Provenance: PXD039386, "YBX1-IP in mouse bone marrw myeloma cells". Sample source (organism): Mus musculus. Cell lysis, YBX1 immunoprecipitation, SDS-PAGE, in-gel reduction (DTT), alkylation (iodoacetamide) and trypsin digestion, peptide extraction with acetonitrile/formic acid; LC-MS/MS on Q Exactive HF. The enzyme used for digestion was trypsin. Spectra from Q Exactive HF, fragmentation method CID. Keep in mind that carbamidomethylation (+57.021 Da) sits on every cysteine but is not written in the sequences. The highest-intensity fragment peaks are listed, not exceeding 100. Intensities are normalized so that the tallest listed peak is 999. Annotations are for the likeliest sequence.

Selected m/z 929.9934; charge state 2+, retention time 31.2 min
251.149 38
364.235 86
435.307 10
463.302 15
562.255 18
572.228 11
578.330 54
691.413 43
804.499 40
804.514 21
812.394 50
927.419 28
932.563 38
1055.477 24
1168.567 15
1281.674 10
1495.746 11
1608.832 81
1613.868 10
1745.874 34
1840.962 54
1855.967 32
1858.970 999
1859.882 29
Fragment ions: 251.149 b2; 364.235 b3; 435.307 a4; 463.302 b4; 562.255 y4; 578.330 b5; 691.413 b6; 804.499 b7; 812.394 y6; 927.419 y7; 932.563 b8; 1055.477 y8; 1168.567 y9; 1495.746 y12; 1608.832 y13; 1745.874 y14; 1858.970 p
Call: LHIVDLLQDHLEEER (0.99)
Mods: none | Molecular formula: C81H131N23O27 | Theoretical neutral mass: 1857.9585 Da | Cleavages seen: 10 of 14 | Protein match: Cullin-7 (Cul7, Q8VE73) | Location: 499-513 | Precursor neutral mass: 1857.972 Da | Order not shown by the fragments: H10-L11, E12-R15